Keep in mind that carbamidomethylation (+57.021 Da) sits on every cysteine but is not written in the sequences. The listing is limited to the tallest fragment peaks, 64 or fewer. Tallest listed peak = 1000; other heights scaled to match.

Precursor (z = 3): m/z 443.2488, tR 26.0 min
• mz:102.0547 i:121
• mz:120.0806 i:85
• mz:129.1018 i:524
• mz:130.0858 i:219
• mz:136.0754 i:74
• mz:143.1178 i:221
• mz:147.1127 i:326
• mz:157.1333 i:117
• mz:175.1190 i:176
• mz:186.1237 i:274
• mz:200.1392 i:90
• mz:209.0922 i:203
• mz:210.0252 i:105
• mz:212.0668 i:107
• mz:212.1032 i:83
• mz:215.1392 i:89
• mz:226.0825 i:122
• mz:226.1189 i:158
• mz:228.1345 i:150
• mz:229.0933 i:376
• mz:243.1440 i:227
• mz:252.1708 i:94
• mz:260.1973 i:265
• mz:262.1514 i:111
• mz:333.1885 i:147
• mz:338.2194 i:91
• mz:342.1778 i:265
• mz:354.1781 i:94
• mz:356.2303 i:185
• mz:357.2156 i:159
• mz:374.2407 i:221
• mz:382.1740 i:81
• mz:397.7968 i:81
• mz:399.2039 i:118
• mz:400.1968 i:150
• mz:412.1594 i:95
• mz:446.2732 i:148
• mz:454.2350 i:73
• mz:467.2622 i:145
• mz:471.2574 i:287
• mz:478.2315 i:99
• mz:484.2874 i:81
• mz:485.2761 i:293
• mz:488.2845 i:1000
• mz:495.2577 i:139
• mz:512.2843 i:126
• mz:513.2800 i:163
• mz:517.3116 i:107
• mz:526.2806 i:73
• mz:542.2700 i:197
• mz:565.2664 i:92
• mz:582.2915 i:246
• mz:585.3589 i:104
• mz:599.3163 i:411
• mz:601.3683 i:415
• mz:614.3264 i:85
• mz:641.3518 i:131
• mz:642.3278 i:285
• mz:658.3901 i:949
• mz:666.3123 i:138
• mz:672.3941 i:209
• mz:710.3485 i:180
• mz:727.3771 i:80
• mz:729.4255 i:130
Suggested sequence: NKIENAGLNNLK
How sure: confident, 99%
Modifications: none
Monoisotopic mass: 1326.7256 Da
Explained intensity: 61%
Cleavages seen: 10 of 11
Protein: Protein COFACTOR ASSEMBLY OF COMPLEX C SUBUNIT B ccb2 (KIW84_013222, A0A9D5GXE5)
Residues: 206-217
Taxon: Pisum sativum
Observed mass: 1326.725 Da
Order not shown by the fragments: N1-K2
Identified fragments:
• mz:102.0547 i:121 assignment:immonium E
• mz:120.0806 i:85 assignment:unknown
• mz:129.1018 i:524 assignment:y1-H2O
• mz:130.0858 i:219 assignment:y1-NH3
• mz:136.0754 i:74 assignment:unknown
• mz:143.1178 i:221 assignment:unknown
• mz:147.1127 i:326 assignment:y1
• mz:157.1333 i:117 assignment:unknown
• mz:175.1190 i:176 assignment:unknown
• mz:186.1237 i:274 assignment:unknown
• mz:200.1392 i:90 assignment:internal LN-CO
• mz:209.0922 i:203 assignment:unknown
• mz:210.0252 i:105 assignment:unknown
• mz:212.0668 i:107 assignment:unknown
• mz:212.1032 i:83 assignment:unknown
• mz:215.1392 i:89 assignment:unknown
• mz:226.0825 i:122 assignment:unknown
• mz:226.1189 i:158 assignment:b2-NH3
• mz:228.1345 i:150 assignment:internal LN
• mz:229.0933 i:376 assignment:internal NN
• mz:243.1440 i:227 assignment:b2
• mz:252.1708 i:94 assignment:unknown
• mz:260.1973 i:265 assignment:y2
• mz:262.1514 i:111 assignment:unknown
• mz:333.1885 i:147 assignment:unknown
• mz:338.2194 i:91 assignment:b3-H2O
• mz:342.1778 i:265 assignment:internal LNN
• mz:354.1781 i:94 assignment:unknown
• mz:356.2303 i:185 assignment:b3
• mz:357.2156 i:159 assignment:y3-NH3
• mz:374.2407 i:221 assignment:y3
• mz:382.1740 i:81 assignment:unknown
• mz:397.7968 i:81 assignment:unknown
• mz:399.2039 i:118 assignment:unknown
• mz:400.1968 i:150 assignment:unknown
• mz:412.1594 i:95 assignment:unknown
• mz:446.2732 i:148 assignment:unknown
• mz:454.2350 i:73 assignment:unknown
• mz:467.2622 i:145 assignment:b4-H2O
• mz:471.2574 i:287 assignment:y4-NH3
• mz:478.2315 i:99 assignment:unknown
• mz:484.2874 i:81 assignment:unknown
• mz:485.2761 i:293 assignment:b4
• mz:488.2845 i:1000 assignment:y4
• mz:495.2577 i:139 assignment:unknown
• mz:512.2843 i:126 assignment:unknown
• mz:513.2800 i:163 assignment:unknown
• mz:517.3116 i:107 assignment:unknown
• mz:526.2806 i:73 assignment:unknown
• mz:542.2700 i:197 assignment:unknown
• mz:565.2664 i:92 assignment:unknown
• mz:582.2915 i:246 assignment:b5-NH3
• mz:585.3589 i:104 assignment:unknown
• mz:599.3163 i:411 assignment:b5
• mz:601.3683 i:415 assignment:y5
• mz:614.3264 i:85 assignment:unknown
• mz:641.3518 i:131 assignment:unknown
• mz:642.3278 i:285 assignment:unknown
• mz:658.3901 i:949 assignment:y6
• mz:666.3123 i:138 assignment:unknown
• mz:672.3941 i:209 assignment:unknown
• mz:710.3485 i:180 assignment:b7-NH3
• mz:727.3771 i:80 assignment:b7
• mz:729.4255 i:130 assignment:y7

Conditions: Species sampled: Lathyrus oleraceus. Sample details: material: chloroplast membrane fraction; extract: sucrose gradient membrane fraction, in-gel tryptic digest. Digestion of the proteins employed trypsin. Acquired on Orbitrap Eclipse.